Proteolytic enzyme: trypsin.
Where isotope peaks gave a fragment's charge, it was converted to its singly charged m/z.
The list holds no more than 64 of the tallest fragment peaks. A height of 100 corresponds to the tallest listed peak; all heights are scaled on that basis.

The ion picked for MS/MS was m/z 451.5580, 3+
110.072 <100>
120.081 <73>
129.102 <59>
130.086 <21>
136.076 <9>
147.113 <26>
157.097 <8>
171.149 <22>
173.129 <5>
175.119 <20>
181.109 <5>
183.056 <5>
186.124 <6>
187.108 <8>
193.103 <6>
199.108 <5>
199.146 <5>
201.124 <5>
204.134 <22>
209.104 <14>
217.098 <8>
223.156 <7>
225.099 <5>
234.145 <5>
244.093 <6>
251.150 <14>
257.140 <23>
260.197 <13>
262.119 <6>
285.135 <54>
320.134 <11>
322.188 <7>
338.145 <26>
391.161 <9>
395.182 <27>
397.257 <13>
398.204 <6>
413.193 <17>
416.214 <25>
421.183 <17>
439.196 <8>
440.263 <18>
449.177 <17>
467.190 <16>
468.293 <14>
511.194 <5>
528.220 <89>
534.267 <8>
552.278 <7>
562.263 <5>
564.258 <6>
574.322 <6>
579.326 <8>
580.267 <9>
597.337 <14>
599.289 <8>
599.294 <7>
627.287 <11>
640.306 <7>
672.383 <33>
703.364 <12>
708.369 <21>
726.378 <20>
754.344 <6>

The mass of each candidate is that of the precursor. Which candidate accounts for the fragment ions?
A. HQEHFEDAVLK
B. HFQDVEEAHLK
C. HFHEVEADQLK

B.

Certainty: 0.99
Fragment matches: 110.07 = imm H | 120.08 = imm F | 129.10 = y1-18 | 130.09 = y1-17 | 147.11 = y1 | 181.11 = int. AH-28 | 209.10 = int. AH | 223.16 = int. HL-28 | 244.09 = int. QD | 251.15 = int. HL | 257.14 = a2 | 260.20 = y2 | 285.14 = b2 | 320.13 = int. EAH-18 | 322.19 = int. AHL | 338.15 = int. EAH | 391.16 = int. FQD | 395.18 = b3-18 | 397.26 = y3 | 413.19 = b3 | 467.19 = int. EEAH | 468.29 = y4 | 511.19 = b4-17 | 528.22 = b4 | 579.33 = y5-18 | 597.34 = y5 | 599.29 = y10-18^2 | 627.29 = b5 | 708.37 = y6-18 | 726.38 = y6